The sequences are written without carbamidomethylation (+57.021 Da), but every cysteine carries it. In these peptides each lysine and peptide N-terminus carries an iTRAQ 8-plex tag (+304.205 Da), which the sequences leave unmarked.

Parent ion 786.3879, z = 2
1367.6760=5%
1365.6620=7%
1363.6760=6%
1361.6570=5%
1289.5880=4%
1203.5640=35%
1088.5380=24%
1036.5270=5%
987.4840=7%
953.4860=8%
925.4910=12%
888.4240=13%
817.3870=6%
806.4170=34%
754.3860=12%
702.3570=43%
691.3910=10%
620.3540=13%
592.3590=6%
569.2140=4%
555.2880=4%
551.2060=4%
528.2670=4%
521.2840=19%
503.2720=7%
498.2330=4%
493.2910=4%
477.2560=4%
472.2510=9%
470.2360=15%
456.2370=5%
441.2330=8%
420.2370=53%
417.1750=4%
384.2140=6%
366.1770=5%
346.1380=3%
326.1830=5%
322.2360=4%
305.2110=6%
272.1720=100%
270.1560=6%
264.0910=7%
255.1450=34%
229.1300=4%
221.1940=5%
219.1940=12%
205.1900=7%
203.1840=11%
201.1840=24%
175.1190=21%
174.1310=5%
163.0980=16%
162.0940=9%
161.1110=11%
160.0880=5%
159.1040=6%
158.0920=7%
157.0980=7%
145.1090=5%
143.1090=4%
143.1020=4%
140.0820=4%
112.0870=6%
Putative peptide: DTVADFM[Oxidation]AEPR, 0.99
Elemental formula: C60[13C]7H106N17[15N]O23S
Calculated monoisotopic mass: 1570.7604 Da
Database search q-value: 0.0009
Order not shown by the fragments: A8-E9
Fragment annotation: 112.0870 [imm R-NH3], 158.0920 [y1-NH3], 175.1190 [y1], 255.1450 [y2-NH3], 272.1720 [y2], 305.2110 [whole tag], 420.2370 [b1], 472.2510 [y4], 493.2910 [a2], 503.2720 [b2-H2O], 521.2840 [b2], 555.2880 [y5-CH4SO], 592.3590 [a3], 620.3540 [b3], 691.3910 [b4], 702.3570 [y6-CH4SO], 754.3860 [p-CH4SO^2], 806.4170 [b5], 817.3870 [y7-CH4SO], 888.4240 [y8-CH4SO], 925.4910 [a6], 953.4860 [b6], 987.4840 [y9-CH4SO], 1036.5270 [b7-CH4SO], 1088.5380 [y10-CH4SO]

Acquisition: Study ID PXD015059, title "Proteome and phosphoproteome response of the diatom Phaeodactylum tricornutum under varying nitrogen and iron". Organism of origin: Phaeodactylum tricornutum. Protease for the digest: trypsin. The instrument was LTQ Orbitrap Velos.